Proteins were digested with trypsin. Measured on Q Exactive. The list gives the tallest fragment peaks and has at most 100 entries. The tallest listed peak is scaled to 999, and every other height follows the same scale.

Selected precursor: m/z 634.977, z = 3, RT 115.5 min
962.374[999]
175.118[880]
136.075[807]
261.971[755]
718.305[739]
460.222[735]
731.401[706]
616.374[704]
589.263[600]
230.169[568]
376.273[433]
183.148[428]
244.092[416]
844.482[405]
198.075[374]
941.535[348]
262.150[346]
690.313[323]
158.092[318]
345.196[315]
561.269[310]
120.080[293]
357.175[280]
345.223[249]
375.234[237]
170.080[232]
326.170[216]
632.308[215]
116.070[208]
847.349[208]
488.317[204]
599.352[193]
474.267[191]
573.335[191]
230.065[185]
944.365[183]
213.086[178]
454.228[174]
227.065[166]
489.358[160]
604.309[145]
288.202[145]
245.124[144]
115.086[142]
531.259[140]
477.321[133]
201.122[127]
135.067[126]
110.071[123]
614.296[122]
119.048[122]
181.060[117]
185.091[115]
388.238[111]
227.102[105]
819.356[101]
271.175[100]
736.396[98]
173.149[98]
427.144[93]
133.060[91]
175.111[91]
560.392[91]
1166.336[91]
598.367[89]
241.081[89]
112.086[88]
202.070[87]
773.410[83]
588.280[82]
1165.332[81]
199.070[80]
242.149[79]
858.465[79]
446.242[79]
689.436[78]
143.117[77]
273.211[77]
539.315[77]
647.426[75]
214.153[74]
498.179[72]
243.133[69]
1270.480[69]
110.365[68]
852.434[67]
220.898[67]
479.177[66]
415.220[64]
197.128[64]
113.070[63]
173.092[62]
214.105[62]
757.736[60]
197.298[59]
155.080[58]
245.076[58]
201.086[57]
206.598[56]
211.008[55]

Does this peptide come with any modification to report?
Yes, it has a TMT 6/10/11-plex tag on the N-terminus.

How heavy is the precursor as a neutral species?
Result 1901.909 Da; calc: (m/z − 1.00728) × 3.

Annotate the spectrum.
112.086 [Imm-R-NH3], 158.092 [y1-NH3], 175.118 [y1], 185.091 [internal DP-CO], 201.122 [internal IS], 213.086 [internal DP], 214.153 [internal QL-CO], 227.065 [internal DE-H2O], 230.169 [tag ion], 242.149 [internal QL], 244.092 [internal DQ], 245.076 [internal DE], 245.124 [y2-NH3], 262.150 [y2], 326.170 [internal DPL], 345.196 [b1], 357.175 [internal LDQ], 375.234 [y3], 454.228 [internal PLDQ], 460.222 [b2], 488.317 [y4], 561.269 [a3], 589.263 [b3], 598.367 [y5-H2O], 599.352 [y5-NH3], 616.374 [y5], 690.313 [a4], 718.305 [b4], 731.401 [y6], 819.356 [a5], 844.482 [y7], 847.349 [b5], 941.535 [y8], 944.365 [b6-H2O], 962.374 [b6]

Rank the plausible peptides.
{"(+229.16)-DDEEEDPLDQLISR": "99%"}

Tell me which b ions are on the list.
b1, b2, b3, b4, b5 and b6.